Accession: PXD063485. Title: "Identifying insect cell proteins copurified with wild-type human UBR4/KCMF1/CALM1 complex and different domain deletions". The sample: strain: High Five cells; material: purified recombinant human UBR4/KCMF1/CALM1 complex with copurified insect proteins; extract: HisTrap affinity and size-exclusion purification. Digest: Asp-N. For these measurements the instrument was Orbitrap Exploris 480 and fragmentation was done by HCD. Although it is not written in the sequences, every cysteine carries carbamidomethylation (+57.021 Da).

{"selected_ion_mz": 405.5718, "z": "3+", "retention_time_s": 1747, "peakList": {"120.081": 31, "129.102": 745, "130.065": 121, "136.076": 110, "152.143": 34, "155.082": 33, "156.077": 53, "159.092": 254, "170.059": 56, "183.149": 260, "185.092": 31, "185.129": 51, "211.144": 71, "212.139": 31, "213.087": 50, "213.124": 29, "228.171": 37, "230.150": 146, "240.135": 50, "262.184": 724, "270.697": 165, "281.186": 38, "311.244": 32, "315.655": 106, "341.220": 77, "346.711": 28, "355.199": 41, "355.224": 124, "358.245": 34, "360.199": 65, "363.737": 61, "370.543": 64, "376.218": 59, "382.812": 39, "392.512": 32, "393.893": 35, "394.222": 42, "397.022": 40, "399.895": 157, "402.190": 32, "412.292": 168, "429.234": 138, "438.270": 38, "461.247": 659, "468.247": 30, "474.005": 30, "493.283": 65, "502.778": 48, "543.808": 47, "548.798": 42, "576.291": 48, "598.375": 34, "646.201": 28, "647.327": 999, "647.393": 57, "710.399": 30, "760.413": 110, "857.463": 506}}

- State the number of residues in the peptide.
  It contains 10 residues.

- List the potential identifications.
  KTKPIWTRNA (prob. 99%)

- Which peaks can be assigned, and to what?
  {"360.199": "y3", "461.247": "y4", "647.327": "y5", "760.413": "y6", "857.463": "y7", "429.234": "y7 2+", "493.283": "y8 2+", "543.808": "y9 2+", "230.150": "b2", "358.245": "b3", "315.655": "y5-NH3 2+", "212.139": "b2-H2O", "213.124": "b2-NH3", "341.220": "b3-NH3", "438.270": "b4-NH3", "399.895": "p-NH3 3+", "183.149": "internal PI-CO", "211.144": "internal PI", "159.092": "immonium W"}

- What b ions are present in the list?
  b2 and b3.

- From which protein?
  Heat shock protein 83 (LOC113496266, A0A7E5VSK5), residues 283 to 292.